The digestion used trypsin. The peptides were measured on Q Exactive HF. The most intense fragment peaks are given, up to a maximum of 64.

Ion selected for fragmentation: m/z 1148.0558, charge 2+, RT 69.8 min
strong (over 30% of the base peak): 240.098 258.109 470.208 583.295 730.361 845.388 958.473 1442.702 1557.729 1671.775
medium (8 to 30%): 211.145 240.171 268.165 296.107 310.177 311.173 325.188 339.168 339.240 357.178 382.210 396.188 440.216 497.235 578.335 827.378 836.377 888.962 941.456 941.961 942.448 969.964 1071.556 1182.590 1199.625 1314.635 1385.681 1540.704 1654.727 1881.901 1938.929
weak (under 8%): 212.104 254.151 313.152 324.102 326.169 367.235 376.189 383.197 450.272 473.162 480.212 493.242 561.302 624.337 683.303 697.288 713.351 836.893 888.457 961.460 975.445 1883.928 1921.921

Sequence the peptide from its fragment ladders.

Precursor record: m/z 1148.0558 | charge 2+ | neutral mass 2294.097 Da.

y ladder as read from the C-terminus, with water plus a proton (19.018) as the base:
y2 310.177: +291.159 = a mass that would fit K + Y
y3 470.208: +160.031 = C(+57.02)
y4 583.295: +113.087 = L/I
y5 730.361: +147.066 = F
y6 845.388: +115.027 = D
y7 958.473: +113.085 = L/I
y8 1071.556: +113.083 = L/I
y9 1199.625: +128.069 = Q
y10 1314.635: +115.010 = D
y11 1385.681: +71.046 = A
y12 1442.702: +57.021 = G
y13 1557.729: +115.027 = a gap consistent with D
y14 1671.775: +114.046 = N
y16 1881.901: +210.126 = a mass that would fit L/I + P
y17 1938.929: +57.028 = G
From the final y ion to the whole peptide (MH+): 356.18 = a gap of unknown composition

From the N-terminus, the b series, with one proton (1.007) as its origin:
b2 258.109: +257.102 = a mass that would fit A + W, or C(+57.02) + P, or E + Q
b3 357.178: +99.069 = V
b? 624.337: +267.159 = a gap of unknown composition

These singly charged ions give only part of the sequence: {257.102}VG{210.126}N{115.027}GADQLLDFLC(+57.02){291.159}. Each L may be isoleucine.

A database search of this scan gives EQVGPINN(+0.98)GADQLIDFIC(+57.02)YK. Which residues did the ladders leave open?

257.102 = EQ (calculated 257.101)
210.126 = PI (calculated 210.137)
115.027 = N(+0.98) (calculated 115.027)
291.159 = YK (calculated 291.158)
Whole peptide: calculated 2294.089 Da, measured 2294.097.

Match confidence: almost certain
Annotated peaks:
470.21	y3+
845.39	y6+
730.36	y5+
1442.70	y12+
258.11	b2+
1671.78	y14+
1557.73	y13+
958.47	y7+
240.10	b2-H2O+
583.30	y4+
310.18	y2+
396.19	b4-H2O+
1314.64	y10+
1071.56	y8+
1199.63	y9+
339.17	b3-H2O+
325.19	int PIN
941.96	y16++ 13C
969.96	y17++
357.18	b3+
1385.68	y11+
1182.59	y9-NH3+
1938.93	y17+
296.11	int C(+57.02)Y-CO
382.21	int QVGP
268.17	int GPI
1881.90	y16+
941.46	y16++
440.22	int PINN(+0.98)
211.15	int PI
497.24	int PINN(+0.98)G
1540.70	y13-NH3+
827.38	y6-H2O+
376.19	int IDF
961.46	y17-NH3++
493.24	b5-H2O+
324.10	int C(+57.02)Y
1921.92	y17-NH3+
254.15	int VGP
367.24	int VGPI
624.34	b6+